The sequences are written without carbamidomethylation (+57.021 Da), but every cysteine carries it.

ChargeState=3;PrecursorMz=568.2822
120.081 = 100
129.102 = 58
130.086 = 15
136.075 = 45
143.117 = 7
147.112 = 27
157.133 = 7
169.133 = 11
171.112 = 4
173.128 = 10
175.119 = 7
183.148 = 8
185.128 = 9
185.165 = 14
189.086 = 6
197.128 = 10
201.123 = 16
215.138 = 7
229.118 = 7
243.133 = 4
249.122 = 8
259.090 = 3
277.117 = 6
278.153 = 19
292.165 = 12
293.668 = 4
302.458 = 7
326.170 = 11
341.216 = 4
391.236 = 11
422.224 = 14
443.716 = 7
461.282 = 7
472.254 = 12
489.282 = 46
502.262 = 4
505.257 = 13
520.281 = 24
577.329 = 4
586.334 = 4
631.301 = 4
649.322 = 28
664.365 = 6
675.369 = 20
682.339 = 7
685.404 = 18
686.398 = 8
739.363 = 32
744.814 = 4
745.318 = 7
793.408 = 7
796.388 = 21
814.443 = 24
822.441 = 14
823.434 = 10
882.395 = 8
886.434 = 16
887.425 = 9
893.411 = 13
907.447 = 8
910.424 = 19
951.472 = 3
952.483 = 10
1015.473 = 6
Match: YKLATSENFEELMK
Estimated probability: 99%
Close rivals: -
PTMs: none; Formula: C76H119N17O25S; Precursor error: -2.1 ppm; Share of listed intensity explained: 53%; Backbone bonds with an ion: 10 of 13; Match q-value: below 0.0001; Protein match: Fatty acid-binding protein, muscle (100120312, A0A7M7G8K8); Protein positions: 9-22; Organism: Nasonia vitripennis; Measured neutral mass: 1701.825 Da
Fragment matches: Imm-F = 120.081, y1-H2O = 129.102, Imm-Y = 136.075, y5 = 649.322, y1 = 147.112, y4 = 520.281, y6 = 796.388, y2 = 278.153, y7 = 910.424, y1-NH3 = 130.086, y7-NH3 = 893.411, b2 = 292.165, y3 = 391.236, internal LA = 185.128, b8 = 907.447, internal FE-CO = 249.122, internal EL-CO = 215.138, internal LA-CO = 157.133, b7 = 793.408, b6 = 664.365, internal FE = 277.117, internal TS = 189.086, internal EL = 243.133, b5 = 577.329, y4-H2O = 502.262, internal EE = 259.090
Looks chimeric with: KFNVPVEFGLM(ox)SSTK, 3+, precursor 567.30. Ions: y4 = 422.224, b4 = 489.282, b5 = 586.334, y6 = 682.339, b6 = 685.404, y7 = 739.363, b7 = 814.443, y8 = 886.434, y9 = 1015.473

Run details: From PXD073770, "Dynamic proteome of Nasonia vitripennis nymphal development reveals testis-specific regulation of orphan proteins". Origin (species): Nasonia vitripennis. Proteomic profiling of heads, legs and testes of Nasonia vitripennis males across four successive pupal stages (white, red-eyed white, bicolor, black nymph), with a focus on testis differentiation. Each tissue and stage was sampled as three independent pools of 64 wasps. For digestion, trypsin was used. Run on Q Exactive HF.